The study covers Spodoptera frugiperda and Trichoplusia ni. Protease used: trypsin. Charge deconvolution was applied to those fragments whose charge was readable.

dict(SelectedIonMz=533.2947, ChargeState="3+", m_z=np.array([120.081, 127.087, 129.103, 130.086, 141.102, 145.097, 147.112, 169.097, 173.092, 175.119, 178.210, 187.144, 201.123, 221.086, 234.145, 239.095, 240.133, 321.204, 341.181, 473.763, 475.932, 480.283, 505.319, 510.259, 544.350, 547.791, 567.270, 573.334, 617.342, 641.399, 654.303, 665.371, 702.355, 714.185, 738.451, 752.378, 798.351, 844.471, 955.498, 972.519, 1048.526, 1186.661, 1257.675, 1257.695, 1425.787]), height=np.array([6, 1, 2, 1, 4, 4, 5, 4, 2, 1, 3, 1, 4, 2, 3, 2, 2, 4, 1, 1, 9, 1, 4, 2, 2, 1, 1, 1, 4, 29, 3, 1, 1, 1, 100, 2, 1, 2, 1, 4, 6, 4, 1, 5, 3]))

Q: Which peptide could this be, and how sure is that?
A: ATPAATLQNLHFVSK
Est. probability: 99%
Could also be: nothing close

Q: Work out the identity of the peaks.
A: [(120.081, "immonium F"), (129.103, "y1-H2O"), (130.086, "y1-NH3"), (145.097, "a2"), (147.112, "y1"), (173.092, "b2"), (234.145, "y2"), (341.181, "b4"), (475.932, "y13(3+)"), (480.283, "y4"), (617.342, "y5"), (844.471, "y7"), (955.498, "y8-NH3"), (972.519, "y8"), (1186.661, "y10"), (1257.695, "y11"), (1425.787, "y13")]